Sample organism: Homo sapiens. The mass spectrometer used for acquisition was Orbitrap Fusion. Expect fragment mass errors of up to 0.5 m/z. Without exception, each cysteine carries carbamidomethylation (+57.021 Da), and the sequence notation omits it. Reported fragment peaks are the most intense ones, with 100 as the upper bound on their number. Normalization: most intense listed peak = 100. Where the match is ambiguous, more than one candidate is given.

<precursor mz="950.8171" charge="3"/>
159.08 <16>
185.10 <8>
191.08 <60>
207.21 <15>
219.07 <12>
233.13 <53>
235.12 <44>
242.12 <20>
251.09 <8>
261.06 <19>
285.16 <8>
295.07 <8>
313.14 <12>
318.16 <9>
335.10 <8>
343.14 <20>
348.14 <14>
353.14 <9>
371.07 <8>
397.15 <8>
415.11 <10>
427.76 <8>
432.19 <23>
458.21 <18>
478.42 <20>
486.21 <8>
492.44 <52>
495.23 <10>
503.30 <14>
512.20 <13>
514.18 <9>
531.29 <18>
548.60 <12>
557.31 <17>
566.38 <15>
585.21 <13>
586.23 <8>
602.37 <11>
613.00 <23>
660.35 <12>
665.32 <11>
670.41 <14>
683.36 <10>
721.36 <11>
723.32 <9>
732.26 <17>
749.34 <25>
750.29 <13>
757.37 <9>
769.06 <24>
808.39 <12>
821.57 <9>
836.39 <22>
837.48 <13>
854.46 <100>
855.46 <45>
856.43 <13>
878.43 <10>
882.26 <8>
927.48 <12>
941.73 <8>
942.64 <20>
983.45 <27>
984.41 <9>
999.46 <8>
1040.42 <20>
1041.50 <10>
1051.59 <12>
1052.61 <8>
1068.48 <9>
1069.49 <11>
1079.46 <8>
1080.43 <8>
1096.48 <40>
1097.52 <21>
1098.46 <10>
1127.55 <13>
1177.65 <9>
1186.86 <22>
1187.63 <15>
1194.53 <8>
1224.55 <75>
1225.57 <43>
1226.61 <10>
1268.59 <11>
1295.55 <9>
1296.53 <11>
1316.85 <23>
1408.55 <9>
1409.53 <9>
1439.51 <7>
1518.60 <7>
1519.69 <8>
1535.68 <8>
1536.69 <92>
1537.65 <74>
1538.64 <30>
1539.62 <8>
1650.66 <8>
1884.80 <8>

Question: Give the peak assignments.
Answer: y2 = 242.12 | y3 = 343.14 | y4 = 458.21 | y5 = 557.31 | y6 = 670.41 | y7 = 757.37 | y8 = 854.46 | y8++ = 427.76 | y9 = 1040.42 | y10 = 1127.55 | y11 = 1224.55 | y11++ = 613.00 | y12 = 1295.55 | y14 = 1439.51 | y15 = 1536.69 | y15++ = 769.06 | y18++ = 942.64 | y20++ = 1051.59 | y23++ = 1186.86 | y24++ = 1268.59 | y25++ = 1316.85 | b2 = 219.07 | b7 = 749.34 | b19++ = 999.46 | y8-H2O = 836.39 | y15-NH3 = 1519.69 | y23-H2O++ = 1177.65 | b7-NH3 = 732.26 | a2 = 191.08 | a7 = 721.36 | immonium W = 159.08 | b7 M+1 = 750.29 | y8-H2O M+1 = 837.48 | y8 M+1 = 855.46 | y9 M+1 = 1041.50 | y11 M+1 = 1225.57 | y15 M+1 = 1537.65

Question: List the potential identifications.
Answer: AFPYGNVAFPHLPGSAPSWPSLVDTSK[Label:13C(6)15N(2)], probability 99%

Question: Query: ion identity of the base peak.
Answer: m/z 854.46 is due to y8, that is, the last 8 residues (PSLVDTSK), charge 1+.

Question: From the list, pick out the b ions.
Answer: b2, b7 and b19.